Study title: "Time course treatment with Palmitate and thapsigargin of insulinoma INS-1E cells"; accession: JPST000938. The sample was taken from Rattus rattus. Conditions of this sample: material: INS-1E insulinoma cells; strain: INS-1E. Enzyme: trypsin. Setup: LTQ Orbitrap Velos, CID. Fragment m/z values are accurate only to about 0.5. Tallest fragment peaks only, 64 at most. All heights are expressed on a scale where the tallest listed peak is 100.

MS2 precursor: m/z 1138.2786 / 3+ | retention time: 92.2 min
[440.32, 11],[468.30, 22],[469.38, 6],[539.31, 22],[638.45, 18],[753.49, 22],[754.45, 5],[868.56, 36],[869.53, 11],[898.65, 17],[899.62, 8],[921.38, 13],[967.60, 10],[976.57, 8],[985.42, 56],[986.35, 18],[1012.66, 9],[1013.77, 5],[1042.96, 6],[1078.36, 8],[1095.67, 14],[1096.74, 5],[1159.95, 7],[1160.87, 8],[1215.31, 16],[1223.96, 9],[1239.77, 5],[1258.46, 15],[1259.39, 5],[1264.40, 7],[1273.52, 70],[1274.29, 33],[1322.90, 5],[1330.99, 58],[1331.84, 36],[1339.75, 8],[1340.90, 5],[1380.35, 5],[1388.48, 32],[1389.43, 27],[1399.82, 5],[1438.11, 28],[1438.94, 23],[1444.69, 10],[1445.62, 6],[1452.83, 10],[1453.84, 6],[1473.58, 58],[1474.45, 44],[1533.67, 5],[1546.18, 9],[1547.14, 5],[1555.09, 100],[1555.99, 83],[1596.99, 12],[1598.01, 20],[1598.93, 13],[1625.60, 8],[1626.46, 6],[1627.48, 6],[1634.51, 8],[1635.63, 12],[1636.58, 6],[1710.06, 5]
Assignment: (+304.21)-YAVDDVQYADEIASVLTSRNPSVLLTLR, probability 0.90
Modified residues: an iTRAQ 8-plex tag on the N-terminus
Chemical formula: C144[13C]7H246N39[15N]O49
Calculated monoisotopic mass: 3411.8193 Da
Share of listed intensity explained: 53%
From protein: Xaa-Pro dipeptidase (Pepd, Q5I0D7)
Precursor neutral mass: 3411.814 Da
Ion assignments: 440.32 = a1 | 468.30 = b1 | 469.38 = b1 iso1 | 539.31 = b2 | 638.45 = b3 | 753.49 = b4 | 754.45 = b4 iso1 | 868.56 = b5 | 869.53 = b5 iso1 | 898.65 = y8 | 899.62 = y8 iso1 | 967.60 = b6 | 985.42 = y18^2 | 1012.66 = y9 | 1013.77 = y9 iso1 | 1078.36 = y20^2 | 1095.67 = b7 | 1096.74 = b7 iso1 | 1159.95 = y21^2 | 1223.96 = y22^2 | 1258.46 = b20^2 | 1264.40 = y23-H2O^2 | 1273.52 = y23^2 | 1330.99 = y24^2 | 1339.75 = y12-NH3 | 1340.90 = y12-NH3 iso1 | 1388.48 = y25^2 | 1399.82 = b23^2 | 1438.11 = y26^2 | 1444.69 = b10 | 1445.62 = b10 iso1 | 1452.83 = y13-NH3 | 1453.84 = y13-NH3 iso1 | 1473.58 = y27^2 | 1710.06 = y16-NH3